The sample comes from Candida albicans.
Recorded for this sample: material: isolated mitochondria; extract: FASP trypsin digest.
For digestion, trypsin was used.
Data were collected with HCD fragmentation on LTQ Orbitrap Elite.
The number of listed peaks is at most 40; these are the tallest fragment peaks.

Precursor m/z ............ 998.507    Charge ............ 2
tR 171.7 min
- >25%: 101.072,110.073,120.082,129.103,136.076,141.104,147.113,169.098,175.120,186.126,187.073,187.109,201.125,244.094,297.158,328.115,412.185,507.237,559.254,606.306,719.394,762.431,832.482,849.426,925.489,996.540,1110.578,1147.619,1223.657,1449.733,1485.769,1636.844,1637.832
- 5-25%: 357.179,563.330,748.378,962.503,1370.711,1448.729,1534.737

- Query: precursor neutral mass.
  Neutral mass = 2 × (m/z − 1.00728) = 1994.999 Da.

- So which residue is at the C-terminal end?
  R, that is, arginine.

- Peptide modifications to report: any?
  No.

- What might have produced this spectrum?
  1. DVPAQDFINAYAQFLQR [0.99]

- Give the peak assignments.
  101.072 → imm(Q)
120.082 → imm(F)
136.076 → imm(Y)
175.120 → y1
187.109 → a2
297.158 → PAQ internal
412.185 → PAQD internal
559.254 → PAQDF internal
563.330 → y4
762.431 → y6
925.489 → y7
996.540 → y8
1110.578 → y9
1223.657 → y10
1370.711 → y11
1485.769 → y12

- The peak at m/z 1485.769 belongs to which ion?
  Identity of m/z 1485.769: y12 - the last 12 residues (DFINAYAQFLQR), charge 1+.

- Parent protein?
  Small ribosomal subunit protein eS19 (RPS19A, A0A1D8PK61), residues 8 to 24.

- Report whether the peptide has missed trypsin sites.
  No site was missed.